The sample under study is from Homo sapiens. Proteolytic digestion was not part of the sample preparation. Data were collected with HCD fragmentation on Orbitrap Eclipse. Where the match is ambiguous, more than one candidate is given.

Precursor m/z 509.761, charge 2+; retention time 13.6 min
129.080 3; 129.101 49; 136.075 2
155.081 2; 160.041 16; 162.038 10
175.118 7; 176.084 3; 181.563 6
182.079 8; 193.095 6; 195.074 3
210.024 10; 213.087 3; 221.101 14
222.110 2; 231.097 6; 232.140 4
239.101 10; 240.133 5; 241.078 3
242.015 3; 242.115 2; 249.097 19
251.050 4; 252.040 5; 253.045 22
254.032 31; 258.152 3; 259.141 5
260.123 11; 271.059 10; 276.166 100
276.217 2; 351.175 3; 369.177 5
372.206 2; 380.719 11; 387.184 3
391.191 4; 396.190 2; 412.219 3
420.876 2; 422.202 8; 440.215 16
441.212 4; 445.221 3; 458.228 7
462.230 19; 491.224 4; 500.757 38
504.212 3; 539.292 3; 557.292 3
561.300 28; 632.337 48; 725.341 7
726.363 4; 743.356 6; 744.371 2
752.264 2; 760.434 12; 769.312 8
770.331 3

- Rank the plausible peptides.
  EEKAVADTR [0.99]

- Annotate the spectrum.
  175.12	y1
221.10	b4-NH3 2+
231.10	a2
241.08	b2-H2O
258.15	y2-H2O
259.14	y2-NH3
276.17	y2
369.18	b3-H2O
372.21	y7-NH3 2+
380.72	y7 2+
387.18	b3
391.19	y3
440.22	b4-H2O
458.23	b4
462.23	y4
500.76	parent-H2O 2+
539.29	b5-H2O
557.29	b5
561.30	y5
632.34	y6
725.34	b7-H2O
743.36	b7
760.43	y7

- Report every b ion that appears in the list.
  b3, b4, b5 and b7.

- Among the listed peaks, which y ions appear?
  y1, y2, y3, y4, y5, y6 and y7.

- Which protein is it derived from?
  Polymeric immunoglobulin receptor (PIGR, P01833), residues 607 to 615.